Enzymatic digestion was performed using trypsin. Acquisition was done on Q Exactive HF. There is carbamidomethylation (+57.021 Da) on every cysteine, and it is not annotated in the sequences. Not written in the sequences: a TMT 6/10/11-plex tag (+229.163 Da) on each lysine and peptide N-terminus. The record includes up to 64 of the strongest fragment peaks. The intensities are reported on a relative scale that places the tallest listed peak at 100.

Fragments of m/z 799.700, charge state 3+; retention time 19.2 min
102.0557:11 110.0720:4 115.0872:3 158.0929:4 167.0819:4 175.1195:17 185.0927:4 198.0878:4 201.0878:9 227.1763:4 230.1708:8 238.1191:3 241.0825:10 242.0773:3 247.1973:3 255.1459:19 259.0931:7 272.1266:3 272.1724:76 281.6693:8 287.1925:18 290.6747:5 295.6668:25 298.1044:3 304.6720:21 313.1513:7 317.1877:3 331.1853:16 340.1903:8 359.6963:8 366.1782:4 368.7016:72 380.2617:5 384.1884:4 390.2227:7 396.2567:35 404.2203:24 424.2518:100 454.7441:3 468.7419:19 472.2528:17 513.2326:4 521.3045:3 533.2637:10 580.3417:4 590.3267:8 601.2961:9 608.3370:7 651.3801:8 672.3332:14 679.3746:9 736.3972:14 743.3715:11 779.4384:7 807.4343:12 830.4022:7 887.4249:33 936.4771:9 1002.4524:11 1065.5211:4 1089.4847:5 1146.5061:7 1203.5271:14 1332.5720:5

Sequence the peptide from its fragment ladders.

The precursor at m/z 799.700 with charge 3+ has a neutral mass of 2396.078 Da.

y series, read from the C-terminus, starting from water plus a proton (19.018):
y1 175.1195: +156.1017 = R
y2 272.1724: +97.0529 = P
y4 472.2528: +200.0804 = maybe A + E; order not shown
y5 601.2961: +129.0433 = E
y6 672.3332: +71.0371 = A
y7 743.3715: +71.0383 = A
y8 830.4022: +87.0307 = S
y9 887.4249: +57.0227 = G
y10 1002.4524: +115.0275 = D
y11 1089.4847: +87.0323 = S
y12 1146.5061: +57.0214 = G
y13 1203.5271: +57.0210 = G
y14 1332.5720: +129.0449 = E
Last y ion to MH+: 1064.51 = a gap that this step does not resolve

b series, N-terminal residue first, counted from a proton (1.007):
b1 287.1925: +286.1852 = G with the terminal +229.16
b2 424.2518: +137.0593 = H
b3 521.3045: +97.0527 = P
b4 608.3370: +87.0325 = S
b5 679.3746: +71.0376 = A
b6 736.3972: +57.0226 = G
b7 807.4343: +71.0371 = A
b8 936.4771: +129.0428 = E
b9 1065.5211: +129.0440 = E

From these steps alone: GHPSAGAEEEGGSDGSAAE<gap 200.0804>PR.

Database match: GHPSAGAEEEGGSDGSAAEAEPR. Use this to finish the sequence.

- AE: calculated 200.080, observed 200.0804
The whole peptide comes to 2396.068 Da, against 2396.078 measured.

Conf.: confident, 99%
Fragment matches: 424.2518 = b2 | 272.1724 = y2 | 368.7016 = b6^2+ | 396.2567 = a2 | 887.4249 = y9 | 295.6668 = b4-H2O^2+ | 404.2203 = b7^2+ | 304.6720 = b4^2+ | 468.7419 = b8^2+ | 255.1459 = y2-NH3 | 287.1925 = b1 | 472.2528 = y4 | 175.1195 = y1 | 331.1853 = b5-H2O^2+ | 672.3332 = y6 | 1203.5271 = y13 | 736.3972 = b6 | 807.4343 = b7 | 743.3715 = y7 | 1002.4524 = y10 | 102.0557 = imm(E) | 241.0825 = internal EE-H2O | 533.2637 = b9^2+ | 679.3746 = b5 | 601.2961 = y5 | 201.0878 = internal AE | 936.4771 = b8 | 590.3267 = b4-H2O | 651.3801 = a5 | 359.6963 = b6-H2O^2+ | 230.1708 = cleaved tag | 340.1903 = b5^2+ | 830.4022 = y8 | 608.3370 = b4 | 1146.5061 = y12 | 779.4384 = a7 | 259.0931 = internal EE | 313.1513 = internal PSAG | 1089.4847 = y11 | 1332.5720 = y14 | 167.0819 = internal PS-H2O | 1065.5211 = b9 | 185.0927 = internal PS | 384.1884 = y3-NH3 | 110.0720 = imm(H) | 580.3417 = a4 | 158.0929 = y1-NH3 | 513.2326 = internal PSAGAE | 272.1266 = internal AAE | 521.3045 = b3